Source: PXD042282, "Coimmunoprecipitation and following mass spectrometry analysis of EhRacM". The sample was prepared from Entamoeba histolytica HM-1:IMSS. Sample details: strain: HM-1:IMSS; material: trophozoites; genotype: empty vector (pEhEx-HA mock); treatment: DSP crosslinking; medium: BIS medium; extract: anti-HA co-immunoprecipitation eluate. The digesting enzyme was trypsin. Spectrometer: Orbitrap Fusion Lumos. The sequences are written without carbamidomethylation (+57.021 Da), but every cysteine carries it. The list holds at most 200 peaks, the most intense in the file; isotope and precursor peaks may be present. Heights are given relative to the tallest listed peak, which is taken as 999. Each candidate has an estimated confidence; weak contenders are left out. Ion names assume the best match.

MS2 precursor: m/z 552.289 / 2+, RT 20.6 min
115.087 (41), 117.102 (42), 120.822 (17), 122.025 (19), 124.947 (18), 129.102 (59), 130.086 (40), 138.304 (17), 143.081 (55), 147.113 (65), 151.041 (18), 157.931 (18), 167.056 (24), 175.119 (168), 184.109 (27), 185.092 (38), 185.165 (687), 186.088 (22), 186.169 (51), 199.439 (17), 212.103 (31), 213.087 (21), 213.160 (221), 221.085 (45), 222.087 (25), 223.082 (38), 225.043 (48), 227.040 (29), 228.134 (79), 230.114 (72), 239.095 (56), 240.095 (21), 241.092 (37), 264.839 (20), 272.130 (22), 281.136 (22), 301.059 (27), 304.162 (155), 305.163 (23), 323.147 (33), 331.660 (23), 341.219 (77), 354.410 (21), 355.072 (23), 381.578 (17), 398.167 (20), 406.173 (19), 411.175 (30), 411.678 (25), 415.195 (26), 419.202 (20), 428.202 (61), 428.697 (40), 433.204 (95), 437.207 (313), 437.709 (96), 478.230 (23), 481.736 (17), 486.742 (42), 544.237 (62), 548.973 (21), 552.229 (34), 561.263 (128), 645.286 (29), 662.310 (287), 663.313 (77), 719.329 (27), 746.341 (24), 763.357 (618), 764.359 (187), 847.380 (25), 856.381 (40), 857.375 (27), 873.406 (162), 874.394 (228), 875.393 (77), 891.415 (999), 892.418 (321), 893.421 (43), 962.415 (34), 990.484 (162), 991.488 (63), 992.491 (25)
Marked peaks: 175.12 y1 | 304.16 y2 | 433.20 y3 | 561.26 y4 | 281.14 y4^2 | 662.31 y5 | 331.66 y5^2 | 763.36 y6 | 891.42 y7 | 990.48 y8 | 213.16 b2 | 341.22 b3 | 415.20 y3-H2O | 544.24 y4-NH3 | 272.13 y4-H2O^2 | 645.29 y5-NH3 | 323.15 y5-NH3^2 | 873.41 y7-H2O | 874.39 y7-NH3 | 437.21 y7-H2O^2 | 486.74 y8-H2O^2 | 185.17 a2 | 212.10 internal QT-H2O | 228.13 internal VQ | 230.11 internal QT | 186.17 a2 M+1 | 305.16 y2 M+1 | 437.71 y7-H2O^2 M+1 | 663.31 y5 M+1 | 764.36 y6 M+1 | 875.39 y7-NH3 M+1 | 892.42 y7 M+1 | 893.42 y7 M+2 | 991.49 y8 M+1 | 992.49 y8 M+2
What it could be:
  IVQTTQEER [0.99]
Mods: none
Theoretical neutral mass: 1102.5619 Da
Bond coverage: 8 of 8
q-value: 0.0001
Source protein: Golgi apparatus membrane protein TVP23 homolog (EHI_148020, C4LSX2)
Order taken from the database: none